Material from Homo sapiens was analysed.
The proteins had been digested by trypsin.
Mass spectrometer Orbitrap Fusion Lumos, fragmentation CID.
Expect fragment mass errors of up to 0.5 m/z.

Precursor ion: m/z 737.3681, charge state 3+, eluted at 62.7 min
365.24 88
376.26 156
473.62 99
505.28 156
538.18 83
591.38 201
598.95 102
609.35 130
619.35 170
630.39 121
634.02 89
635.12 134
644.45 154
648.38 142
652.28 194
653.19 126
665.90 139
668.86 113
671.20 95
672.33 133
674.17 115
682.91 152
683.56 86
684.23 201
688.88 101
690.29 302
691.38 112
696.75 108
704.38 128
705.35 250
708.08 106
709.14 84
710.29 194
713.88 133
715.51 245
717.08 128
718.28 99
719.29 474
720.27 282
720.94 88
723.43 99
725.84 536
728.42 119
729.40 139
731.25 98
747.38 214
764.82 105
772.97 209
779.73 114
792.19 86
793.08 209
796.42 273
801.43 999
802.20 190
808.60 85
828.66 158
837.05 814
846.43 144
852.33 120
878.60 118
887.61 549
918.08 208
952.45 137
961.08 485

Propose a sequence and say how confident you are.
  AAM[Oxidation]FTAGSNFNHVVQNEK[TMT6plex], probability 0.99

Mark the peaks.
y12++ = 801.43, y13++ = 837.05, y14++ = 887.61, y15++ = 961.08, y16+++ = 690.29, b15++ = 796.42, y4 = 747.38, y11++ = 772.97, b17++ = 918.08, y3 = 619.35, y2 = 505.28, y1 = 376.26, b13++ = 682.91, y5 = 846.43, y10++ or y4-H2O = 729.40, y9++ = 672.33, b6 = 609.35, b5 = 538.18

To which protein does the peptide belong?
Protein-S-isoprenylcysteine O-methyltransferase (ICMT, O60725), residues 176 to 193.

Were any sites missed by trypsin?
Count: 0.